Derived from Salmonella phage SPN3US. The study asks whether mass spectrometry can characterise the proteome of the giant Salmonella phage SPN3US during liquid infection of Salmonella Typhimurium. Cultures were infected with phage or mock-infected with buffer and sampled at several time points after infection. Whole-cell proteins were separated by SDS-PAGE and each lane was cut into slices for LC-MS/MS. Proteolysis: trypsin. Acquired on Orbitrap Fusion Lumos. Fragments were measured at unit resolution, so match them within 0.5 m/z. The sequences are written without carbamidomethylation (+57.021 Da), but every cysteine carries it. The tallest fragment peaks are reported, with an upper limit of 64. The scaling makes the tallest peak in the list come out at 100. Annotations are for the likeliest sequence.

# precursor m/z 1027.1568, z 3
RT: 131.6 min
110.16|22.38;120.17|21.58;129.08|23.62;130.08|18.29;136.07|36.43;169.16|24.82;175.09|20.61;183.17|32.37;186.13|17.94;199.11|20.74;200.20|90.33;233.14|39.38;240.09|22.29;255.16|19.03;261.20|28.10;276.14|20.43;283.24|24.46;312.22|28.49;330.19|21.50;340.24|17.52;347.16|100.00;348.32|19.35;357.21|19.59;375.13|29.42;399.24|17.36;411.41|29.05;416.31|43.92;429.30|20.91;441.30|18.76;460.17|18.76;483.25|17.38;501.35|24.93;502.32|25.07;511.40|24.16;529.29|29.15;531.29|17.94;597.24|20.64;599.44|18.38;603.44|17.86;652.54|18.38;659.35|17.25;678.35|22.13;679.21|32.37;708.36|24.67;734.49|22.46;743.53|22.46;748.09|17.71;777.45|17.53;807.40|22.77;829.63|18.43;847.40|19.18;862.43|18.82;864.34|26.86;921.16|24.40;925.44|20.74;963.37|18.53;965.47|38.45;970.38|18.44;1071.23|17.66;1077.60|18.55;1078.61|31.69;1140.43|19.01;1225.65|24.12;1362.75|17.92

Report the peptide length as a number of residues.
Residues: 26.

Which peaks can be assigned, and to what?
175.09  y(1)
416.31  y(3)
531.29  y(4)
678.35  y(5)
777.45  y(6)
864.34  y(7)
965.47  y(8)
483.25  y(8) 2+
1078.61  y(9)
1225.65  y(10)
1362.75  y(11)
921.16  y(15) 2+
970.38  y(16) 2+
1071.23  y(18) 2+
200.20  b(2)
347.16  b(3)
460.17  b(4)
1140.43  b(10)
399.24  y(3)-NH3
847.40  y(7)-NH3
183.17  b(2)-NH3
743.53  b(13)-H2O 2+
807.40  b(7)-NH3 or y(20) 3+
110.16  immonium H
120.17  immonium F
136.07  immonium Y

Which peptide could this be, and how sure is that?
AQM(+15.99)INSYDNSVTYVDHFITSVFDQLR - very strong, 99%

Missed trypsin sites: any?
No site was missed.

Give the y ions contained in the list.
y1, y3, y4, y5, y6, y7, y8, y9, y10, y11, y15, y16 and y18.